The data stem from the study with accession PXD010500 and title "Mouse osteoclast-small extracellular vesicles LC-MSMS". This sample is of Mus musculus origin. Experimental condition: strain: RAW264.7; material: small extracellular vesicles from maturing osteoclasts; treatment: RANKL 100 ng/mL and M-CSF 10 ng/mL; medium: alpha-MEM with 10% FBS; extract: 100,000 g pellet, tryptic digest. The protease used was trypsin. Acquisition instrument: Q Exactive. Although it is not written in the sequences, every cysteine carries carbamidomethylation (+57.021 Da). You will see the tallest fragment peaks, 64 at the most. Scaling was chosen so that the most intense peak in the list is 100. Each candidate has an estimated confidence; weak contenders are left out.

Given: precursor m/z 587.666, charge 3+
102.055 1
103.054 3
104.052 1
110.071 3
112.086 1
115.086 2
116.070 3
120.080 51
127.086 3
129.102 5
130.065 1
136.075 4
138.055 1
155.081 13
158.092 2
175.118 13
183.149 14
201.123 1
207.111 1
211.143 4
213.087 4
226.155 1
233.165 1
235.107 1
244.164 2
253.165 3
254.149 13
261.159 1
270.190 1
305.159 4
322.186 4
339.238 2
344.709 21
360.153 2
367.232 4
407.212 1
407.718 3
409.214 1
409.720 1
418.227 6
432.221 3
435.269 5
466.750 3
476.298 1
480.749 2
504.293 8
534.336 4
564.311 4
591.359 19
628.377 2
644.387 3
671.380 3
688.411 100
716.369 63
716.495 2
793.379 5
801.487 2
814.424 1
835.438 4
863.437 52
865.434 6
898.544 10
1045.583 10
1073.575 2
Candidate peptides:
1. IRSFPDFPIPGVLFR: confident
Mods: none; Theoretical neutral mass: 1759.9774 Da; Explained intensity: 87%; Backbone bonds with an ion: 11 of 14; Protein: Adenine phosphoribosyltransferase (Aprt, P08030); Species: Mus musculus; Neutral mass: 1759.976 Da; Residues the ladder does not order: I1-R2, S3-F4, P5-D6
Explained peaks:
102.055 1 unassigned
103.054 3 unassigned
104.052 1 unassigned
110.071 3 unassigned
112.086 1 immonium R-NH3
115.086 2 unassigned
116.070 3 unassigned
120.080 51 immonium F
127.086 3 b2-NH3^2
129.102 5 unassigned
130.065 1 unassigned
136.075 4 unassigned
138.055 1 unassigned
155.081 13 internal PG
158.092 2 y1-NH3
175.118 13 y1
183.149 14 internal PI-CO
201.123 1 unassigned
207.111 1 internal SF-CO
211.143 4 internal PI
213.087 4 internal PD
226.155 1 unassigned
233.165 1 internal LF-CO
235.107 1 internal SF
244.164 2 unassigned
253.165 3 b2-NH3
254.149 13 internal PGV
261.159 1 internal LF
270.190 1 b2
305.159 4 y2-NH3
322.186 4 y2
339.238 2 unassigned
344.709 21 y6^2
360.153 2 internal FPD
367.232 4 internal IPGV
407.212 1 unassigned
407.718 3 unassigned
409.214 1 unassigned
409.720 1 unassigned
418.227 6 unassigned
432.221 3 b7^2
435.269 5 y3
466.750 3 unassigned
476.298 1 a4
480.749 2 b8^2
504.293 8 b4
534.336 4 y4
564.311 4 unassigned
591.359 19 y5
628.377 2 unassigned
644.387 3 unassigned
671.380 3 y6-NH3
688.411 100 y6
716.369 63 b6
716.495 2 unassigned
793.379 5 unassigned
801.487 2 y7
814.424 1 unassigned
835.438 4 a7
863.437 52 b7
865.434 6 unassigned
898.544 10 y8
1045.583 10 a9
1073.575 2 b9